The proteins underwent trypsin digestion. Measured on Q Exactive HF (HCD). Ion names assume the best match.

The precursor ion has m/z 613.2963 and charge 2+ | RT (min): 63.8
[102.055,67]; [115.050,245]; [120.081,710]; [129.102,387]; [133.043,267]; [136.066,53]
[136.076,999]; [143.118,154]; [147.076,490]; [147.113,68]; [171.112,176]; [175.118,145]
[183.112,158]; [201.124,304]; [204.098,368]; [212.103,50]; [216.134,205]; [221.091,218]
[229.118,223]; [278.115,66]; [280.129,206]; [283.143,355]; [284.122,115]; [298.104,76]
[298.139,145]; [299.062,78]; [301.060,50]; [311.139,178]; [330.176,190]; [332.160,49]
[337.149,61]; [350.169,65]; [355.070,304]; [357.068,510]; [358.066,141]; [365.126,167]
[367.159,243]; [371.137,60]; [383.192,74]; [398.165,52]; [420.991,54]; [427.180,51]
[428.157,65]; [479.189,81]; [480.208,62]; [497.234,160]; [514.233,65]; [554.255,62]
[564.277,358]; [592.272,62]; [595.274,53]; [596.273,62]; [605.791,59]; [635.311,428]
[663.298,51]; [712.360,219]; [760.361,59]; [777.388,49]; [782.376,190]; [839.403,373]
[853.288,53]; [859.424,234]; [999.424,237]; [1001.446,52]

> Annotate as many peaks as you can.
| m/z | ion |
|---|---|
| 147.076 | y2 +GA |
| 204.098 | y3 +G |
| 367.159 | y4 +Y |
| 514.233 | y5 +F |
| 216.134 | b2 +SK |
| 330.176 | b3 +N |
| 712.360 | b7 |
| 859.424 | b8 +F |
| 596.273 | b6-NH3 |
| 278.115 | int. YGG |
| 284.122 | int. PDA |
| 383.192 | int. PDAV |
| 398.165 | int. NPDA |
| 120.081 | immonium F |
| 136.076 | immonium Y |

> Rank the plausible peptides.
SKNPDAVFYGGA, very high

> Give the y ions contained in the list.
y2, y3, y4 and y5.

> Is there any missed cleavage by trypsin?
1 left uncut: after K2.

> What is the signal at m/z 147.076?
m/z 147.076 is identified as y2, representing the last 2 residues (GA), charge 1+.

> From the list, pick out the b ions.
b2, b3, b7 and b8.